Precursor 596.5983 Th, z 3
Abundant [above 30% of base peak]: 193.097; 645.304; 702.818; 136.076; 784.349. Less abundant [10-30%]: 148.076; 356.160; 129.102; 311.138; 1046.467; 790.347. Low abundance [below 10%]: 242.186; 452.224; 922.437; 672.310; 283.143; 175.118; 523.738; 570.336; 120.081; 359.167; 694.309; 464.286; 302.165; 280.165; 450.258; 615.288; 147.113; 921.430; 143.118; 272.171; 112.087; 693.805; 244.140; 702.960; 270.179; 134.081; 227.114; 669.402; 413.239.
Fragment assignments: y1 +R = 175.12, y4 +GYG = 452.22, y5 +Y = 615.29, y6 +G = 672.31, y10 = 1046.47, y10^2+ = 523.74, y12^2+ +SR = 645.30, y13^2+ +D = 702.82, y14^2+ +Y = 784.35, y13-H2O^2+ = 693.81, y13-NH3^2+ = 694.31, a1 = 193.10, a2 = 356.16, internal SR = 244.14, internal DSR = 359.17, immonium R-NH3 = 112.09, immonium Y = 136.08
Peptide matches:
1. (+57.02)-YYDSRPGGYGYGYGR (highly likely)
Monoisotopic mass: 1786.7699 Da
Precursor error: +1.7 ppm
Share of listed intensity explained: 75%
Bond coverage: 8 of 14
Protein's organism: Homo sapiens
Order not shown by the fragments: S4-R5, P6-Y9, G12-G14

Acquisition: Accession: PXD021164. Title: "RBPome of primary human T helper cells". The sample material stems from Homo sapiens. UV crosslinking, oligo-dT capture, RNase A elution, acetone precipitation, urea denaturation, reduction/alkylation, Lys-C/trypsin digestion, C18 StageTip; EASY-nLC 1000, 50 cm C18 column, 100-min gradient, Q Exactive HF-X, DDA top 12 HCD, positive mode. Sample conditions: material: CD4+ T helper cells (TH0 culture); treatment: UV crosslinking; extract: oligo-dT RNA interactome capture eluate, RNase treated. Proteolytic enzyme: trypsin. Method used for fragmentation: HCD.